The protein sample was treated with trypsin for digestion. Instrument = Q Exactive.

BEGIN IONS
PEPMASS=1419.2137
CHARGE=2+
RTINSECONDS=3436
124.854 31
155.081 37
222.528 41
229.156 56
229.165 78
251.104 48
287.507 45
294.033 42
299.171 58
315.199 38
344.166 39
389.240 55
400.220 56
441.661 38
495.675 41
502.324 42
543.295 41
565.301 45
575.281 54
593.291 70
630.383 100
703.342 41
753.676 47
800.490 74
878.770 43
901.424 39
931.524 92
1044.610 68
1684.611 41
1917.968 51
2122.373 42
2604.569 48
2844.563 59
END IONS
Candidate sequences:
* SYATGIQAQGGTNINDAMLMAVQLLEK (prob. 90%)
Elemental formula: C121H201N33O41S2; Precursor mass error: +1.0 ppm; Share of listed intensity explained: 50%; Backbone bonds with an ion: 9 of 26; Species: Bos taurus
Identified fragments: 389.240 -> y3, 502.324 -> y4, 630.383 -> y5, 800.490 -> y7, 931.524 -> y8, 1044.610 -> y9, 1917.968 -> y18, 251.104 -> b2, 593.291 -> b6, 575.281 -> b6-H2O, 703.342 -> b7-H2O, 565.301 -> a6, 299.171 -> internal GIQ, 400.220 -> internal TGIQ